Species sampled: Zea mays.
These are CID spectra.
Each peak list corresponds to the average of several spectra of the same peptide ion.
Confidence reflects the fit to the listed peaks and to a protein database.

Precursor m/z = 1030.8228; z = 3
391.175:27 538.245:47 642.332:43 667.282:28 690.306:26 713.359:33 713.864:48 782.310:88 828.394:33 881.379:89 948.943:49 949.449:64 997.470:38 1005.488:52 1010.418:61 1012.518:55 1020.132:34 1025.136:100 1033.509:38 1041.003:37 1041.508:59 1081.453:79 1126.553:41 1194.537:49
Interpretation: KIDDAVEGAINWLDNNQLAEVDEFEDK
Conf.: confident, 99%
Mods: none
Backbone bonds with an ion: 13 of 26
Order not shown by the fragments: K1-V6, E7-G8, A9-I10, W12-L13, D14-Q17, E25-K27
Fragment ions: 391.175 = y3, 538.245 = y4, 642.332 = b6, 667.282 = y5, 713.359 = b13++, 713.864 = b13++ isotope, 782.310 = y6, 828.394 = b8, 881.379 = y7, 948.943 = b17++, 949.449 = b17++ isotope, 1005.488 = b18++, 1010.418 = y8, 1012.518 = b10, 1025.136 = parent-NH3+++, 1041.003 = b19++, 1041.508 = b19++ isotope, 1081.453 = y9, 1126.553 = b11, 1194.537 = y10